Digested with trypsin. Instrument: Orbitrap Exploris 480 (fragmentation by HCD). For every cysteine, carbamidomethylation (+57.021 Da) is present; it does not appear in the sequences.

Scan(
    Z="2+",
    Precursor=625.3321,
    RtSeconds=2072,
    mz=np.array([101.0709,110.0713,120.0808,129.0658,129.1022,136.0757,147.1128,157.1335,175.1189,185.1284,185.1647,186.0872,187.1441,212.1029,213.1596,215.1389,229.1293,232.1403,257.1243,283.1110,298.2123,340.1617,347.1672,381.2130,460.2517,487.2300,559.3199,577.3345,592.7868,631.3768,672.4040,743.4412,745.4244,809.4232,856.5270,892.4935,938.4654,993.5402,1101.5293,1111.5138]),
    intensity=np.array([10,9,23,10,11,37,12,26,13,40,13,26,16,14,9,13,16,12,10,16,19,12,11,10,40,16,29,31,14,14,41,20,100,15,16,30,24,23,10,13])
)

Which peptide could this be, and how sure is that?
GAGATFPAPVYAK
Reliability: confident, 99%

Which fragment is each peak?
101.0709	a2
120.0808	imm F
129.0658	b2
129.1022	y1-H2O
136.0757	imm Y
147.1128	y1
186.0872	b3
229.1293	a4
257.1243	b4
340.1617	b5-H2O
381.2130	y3
487.2300	b6-H2O
577.3345	y5
745.4244	y7
892.4935	y8
993.5402	y9

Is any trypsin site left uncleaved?
None present.

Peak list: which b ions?
b2, b3 and b4.

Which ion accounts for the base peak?
The annotation at m/z 745.4244 is y7, which stands for the last 7 residues (PAPVYAK), charge 1+.

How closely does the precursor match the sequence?
The deviation from the calculated m/z of 625.3324 is -0.5 ppm.